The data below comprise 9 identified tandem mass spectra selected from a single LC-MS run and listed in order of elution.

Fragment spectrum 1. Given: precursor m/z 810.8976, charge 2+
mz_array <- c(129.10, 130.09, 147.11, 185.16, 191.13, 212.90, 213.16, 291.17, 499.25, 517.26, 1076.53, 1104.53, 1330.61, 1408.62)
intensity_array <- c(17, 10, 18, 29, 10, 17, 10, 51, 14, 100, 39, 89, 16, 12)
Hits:
1) LVDDYRGEGVPEGSK: 90%
Monoisotopic mass: 1619.7791 Da
Matched peaks: 129.10 [y(1)-H2O], 130.09 [y(1)-NH3], 147.11 [y(1)], 185.16 [a(2)], 213.16 [b(2)], 291.17 [y(3)], 499.25 [y(5)-H2O], 517.26 [y(5)], 1076.53 [a(10)], 1104.53 [b(10)], 1330.61 [b(12)], 1408.62 [y(13)]

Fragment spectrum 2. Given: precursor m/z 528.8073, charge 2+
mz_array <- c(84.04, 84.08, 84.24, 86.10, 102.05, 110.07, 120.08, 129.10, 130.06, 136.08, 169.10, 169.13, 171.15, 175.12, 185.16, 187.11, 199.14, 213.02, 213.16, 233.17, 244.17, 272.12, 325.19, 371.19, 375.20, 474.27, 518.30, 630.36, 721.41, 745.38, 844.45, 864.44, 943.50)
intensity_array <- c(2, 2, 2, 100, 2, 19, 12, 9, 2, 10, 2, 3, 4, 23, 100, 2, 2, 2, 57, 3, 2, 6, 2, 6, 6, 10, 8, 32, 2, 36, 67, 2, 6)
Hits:
1) IVVDGVVAER: 99%
Monoisotopic mass: 1055.5975 Da
Matched peaks: 84.04 [immonium E-H2O], 86.10 [immonium L/I], 102.05 [immonium E], 171.15 [internal VV-CO], 175.12 [y(1)], 185.16 [a(2)], 199.14 [internal VV], 213.16 [b(2)], 272.12 [internal VDG], 371.19 [internal VVDG], 375.20 [y(3)], 474.27 [y(4)], 630.36 [y(6)], 745.38 [y(7)], 844.45 [y(8)]

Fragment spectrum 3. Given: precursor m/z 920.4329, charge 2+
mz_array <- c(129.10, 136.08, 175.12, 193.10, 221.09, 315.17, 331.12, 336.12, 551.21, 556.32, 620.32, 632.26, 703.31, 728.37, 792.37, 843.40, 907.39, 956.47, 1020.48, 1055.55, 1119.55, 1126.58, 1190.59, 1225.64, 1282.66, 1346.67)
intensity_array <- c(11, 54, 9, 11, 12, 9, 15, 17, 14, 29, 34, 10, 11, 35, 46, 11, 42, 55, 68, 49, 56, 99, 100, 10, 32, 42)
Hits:
1) GYDSAGVAVIDGDGALGM(ox)R: 99%
Monoisotopic mass: 1838.8469 Da | Source protein: Glutamine--fructose-6-phosphate transaminase (Isomerizing) (glmS, A0ACD4B807)
Matched peaks: 136.08 [immonium Y], 175.12 [y(1)], 193.10 [a(2)], 221.09 [b(2)], 331.12 [internal DSAG], 336.12 [b(3)], 551.21 [b(6)], 556.32 [y(6)-CH4SO], 620.32 [y(6)], 632.26 [b(7)-H2O], 703.31 [b(8)-H2O], 728.37 [y(8)-CH4SO], 792.37 [y(8)], 843.40 [y(9)-CH4SO], 907.39 [y(9)], 1020.48 [y(10)], 1055.55 [y(11)-CH4SO], 1119.55 [y(11)], 1126.58 [y(12)-CH4SO], 1190.59 [y(12)], 1346.67 [y(14)]

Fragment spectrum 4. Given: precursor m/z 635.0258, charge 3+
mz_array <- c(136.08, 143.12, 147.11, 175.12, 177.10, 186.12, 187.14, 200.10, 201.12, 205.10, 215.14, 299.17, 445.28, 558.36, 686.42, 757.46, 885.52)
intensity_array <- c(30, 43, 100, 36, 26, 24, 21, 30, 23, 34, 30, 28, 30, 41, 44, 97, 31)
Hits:
1) GKITIVGFDSGAAQINAIK: 90%
Monoisotopic mass: 1902.0575 Da
Matched peaks: 147.11 [y(1)], 177.10 [internal GF-CO], 186.12 [b(2)], 187.14 [internal IT-CO], 200.10 [internal AQ], 205.10 [internal GF], 215.14 [internal IT], 299.17 [internal INA], 445.28 [y(4)], 558.36 [y(5)], 686.42 [y(6)], 757.46 [y(7)], 885.52 [y(9)]

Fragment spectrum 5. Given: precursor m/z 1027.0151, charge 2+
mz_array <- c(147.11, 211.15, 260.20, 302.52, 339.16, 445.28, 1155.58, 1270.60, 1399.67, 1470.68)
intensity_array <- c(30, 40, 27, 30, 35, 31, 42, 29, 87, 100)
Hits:
1) IPTGTLAEDTMTTFEGQLK: 90%
Monoisotopic mass: 2052.0085 Da
Matched peaks: 147.11 [y(1)], 211.15 [b(2)], 260.20 [y(2)], 445.28 [y(4)], 1155.58 [y(10)], 1270.60 [y(11)], 1399.67 [y(12)], 1470.68 [y(13)]

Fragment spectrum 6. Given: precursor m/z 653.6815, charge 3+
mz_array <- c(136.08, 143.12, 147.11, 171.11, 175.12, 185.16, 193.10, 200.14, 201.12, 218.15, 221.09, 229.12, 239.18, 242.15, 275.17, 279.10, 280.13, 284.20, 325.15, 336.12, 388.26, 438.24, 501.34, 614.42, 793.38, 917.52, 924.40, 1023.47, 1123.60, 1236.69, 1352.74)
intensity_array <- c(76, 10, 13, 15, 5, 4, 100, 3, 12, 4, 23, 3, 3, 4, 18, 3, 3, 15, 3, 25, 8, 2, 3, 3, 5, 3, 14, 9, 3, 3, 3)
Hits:
1) GYDLDAAERAPWLLLGAK: 90%
Monoisotopic mass: 1958.0262 Da
Matched peaks: 136.08 [immonium Y], 143.12 [internal LG-CO], 147.11 [y(1)], 171.11 [internal LG], 193.10 [a(2)], 200.14 [y(2)-H2O], 201.12 [y(2)-NH3], 218.15 [y(2)], 221.09 [b(2)], 229.12 [internal DL], 242.15 [internal LGA], 275.17 [y(3)], 279.10 [internal YD], 284.20 [internal LLG], 336.12 [b(3)], 388.26 [y(4)], 501.34 [y(5)], 614.42 [y(6)], 1236.69 [y(11)-NH3]

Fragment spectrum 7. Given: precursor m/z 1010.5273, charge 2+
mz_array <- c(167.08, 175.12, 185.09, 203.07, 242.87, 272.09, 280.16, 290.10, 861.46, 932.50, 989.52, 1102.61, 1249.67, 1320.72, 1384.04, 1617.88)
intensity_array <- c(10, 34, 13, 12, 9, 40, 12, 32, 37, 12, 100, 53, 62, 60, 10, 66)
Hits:
1) SDSLPSLAFLGAGSMGGAILR: 99%
Monoisotopic mass: 2019.0459 Da
Matched peaks: 167.08 [internal PS-H2O], 175.12 [y(1)], 185.09 [internal PS], 203.07 [b(2)], 272.09 [b(3)-H2O], 290.10 [b(3)], 861.46 [y(9)], 932.50 [y(10)], 989.52 [y(11)], 1102.61 [y(12)], 1249.67 [y(13)], 1320.72 [y(14)], 1617.88 [y(17)]

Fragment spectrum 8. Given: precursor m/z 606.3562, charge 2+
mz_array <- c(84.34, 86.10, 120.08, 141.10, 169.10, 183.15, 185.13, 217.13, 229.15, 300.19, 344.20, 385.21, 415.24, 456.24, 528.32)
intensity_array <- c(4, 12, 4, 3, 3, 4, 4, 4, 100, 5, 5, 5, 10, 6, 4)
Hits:
1) LAAELAPFVAPI: 90%
Monoisotopic mass: 1210.6962 Da
Matched peaks: 86.10 [immonium L/I], 120.08 [immonium F], 141.10 [internal AP-CO], 169.10 [internal AP], 185.13 [b(2)], 229.15 [y(2)], 300.19 [y(3)], 344.20 [internal PFV], 385.21 [b(4)], 415.24 [internal APFV]

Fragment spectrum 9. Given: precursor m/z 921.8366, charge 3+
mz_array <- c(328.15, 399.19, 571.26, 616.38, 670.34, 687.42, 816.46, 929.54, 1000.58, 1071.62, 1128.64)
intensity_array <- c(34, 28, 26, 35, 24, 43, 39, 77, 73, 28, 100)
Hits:
1) TAPETAVGPVSAALADLAGAALEASLAVAR: 90%
Monoisotopic mass: 2762.4814 Da
Matched peaks: 328.15 [internal PET], 399.19 [b(4)], 571.26 [b(6)], 616.38 [y(6)], 670.34 [b(7)], 687.42 [y(7)], 816.46 [y(8)], 929.54 [y(9)], 1000.58 [y(10)], 1071.62 [y(11)], 1128.64 [y(12)]

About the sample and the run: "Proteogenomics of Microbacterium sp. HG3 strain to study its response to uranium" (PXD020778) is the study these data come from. The biological material was derived from Microbacterium sp. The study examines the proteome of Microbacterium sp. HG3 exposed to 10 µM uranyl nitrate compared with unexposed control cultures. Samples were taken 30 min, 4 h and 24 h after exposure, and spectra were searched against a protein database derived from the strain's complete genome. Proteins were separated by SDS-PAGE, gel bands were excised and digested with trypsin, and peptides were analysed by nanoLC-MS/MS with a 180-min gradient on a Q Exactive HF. enzyme=trypsin. The instrument was Q Exactive HF.